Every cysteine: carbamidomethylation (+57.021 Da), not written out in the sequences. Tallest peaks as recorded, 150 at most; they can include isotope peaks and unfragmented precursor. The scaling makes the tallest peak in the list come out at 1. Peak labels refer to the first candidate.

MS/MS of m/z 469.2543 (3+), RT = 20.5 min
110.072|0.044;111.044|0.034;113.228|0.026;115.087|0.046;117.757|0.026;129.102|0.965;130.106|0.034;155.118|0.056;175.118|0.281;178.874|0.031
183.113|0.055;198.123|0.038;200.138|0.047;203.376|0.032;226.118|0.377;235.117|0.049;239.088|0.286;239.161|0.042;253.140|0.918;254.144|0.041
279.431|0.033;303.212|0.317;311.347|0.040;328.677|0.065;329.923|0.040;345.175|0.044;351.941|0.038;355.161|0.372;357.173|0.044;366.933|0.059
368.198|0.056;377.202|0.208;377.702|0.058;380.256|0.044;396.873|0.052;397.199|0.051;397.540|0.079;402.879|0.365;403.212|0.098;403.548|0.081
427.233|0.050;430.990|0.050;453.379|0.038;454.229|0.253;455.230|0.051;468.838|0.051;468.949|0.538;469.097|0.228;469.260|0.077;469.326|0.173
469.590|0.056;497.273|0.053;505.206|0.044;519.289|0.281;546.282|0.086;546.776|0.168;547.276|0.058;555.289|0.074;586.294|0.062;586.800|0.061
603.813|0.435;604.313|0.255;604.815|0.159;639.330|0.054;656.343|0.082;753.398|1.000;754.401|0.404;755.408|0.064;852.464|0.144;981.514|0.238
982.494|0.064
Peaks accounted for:
175.118  y1 +R
303.212  y2 +K
519.289  y4 +SE
656.343  y5 +H
328.677  y5^2+
753.398  y6 +P
377.202  y6^2+
852.464  y7 +V
981.514  y8 +E
555.289  y9^2+ +Q
603.813  y10^2+ +P
402.879  y10^3+
639.330  y11^2+ +A
200.138  b2 +KA
368.198  y6-H2O^2+
546.282  y9-H2O^2+
546.776  y9-NH3^2+
183.113  b2-NH3
198.123  int PQ-CO
226.118  int PQ
235.117  int PH
345.175  int SEK
355.161  int PQE
357.173  int QEV
454.229  int PQEV
110.072  imm(H)
377.702  y6^2+ isotope
403.212  y10^3+ isotope
403.548  y10^3+ 2nd isotope
455.230  int PQEV isotope
547.276  y9-NH3^2+ isotope
604.313  y10^2+ isotope
604.815  y10^2+ 2nd isotope
754.401  y6 isotope
755.408  y6 2nd isotope
Best hit: KAPQEVPHSEKR (almost certain)
Modifications: none
Elemental formula: C60H100N20O19
Theoretical neutral mass: 1404.7474 Da
Intensity explained: 59%
Cleavages seen: 10 of 11

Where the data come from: Sample organism: Homo sapiens. Cleavage enzyme: trypsin. Tandem mass spectra were obtained by HCD.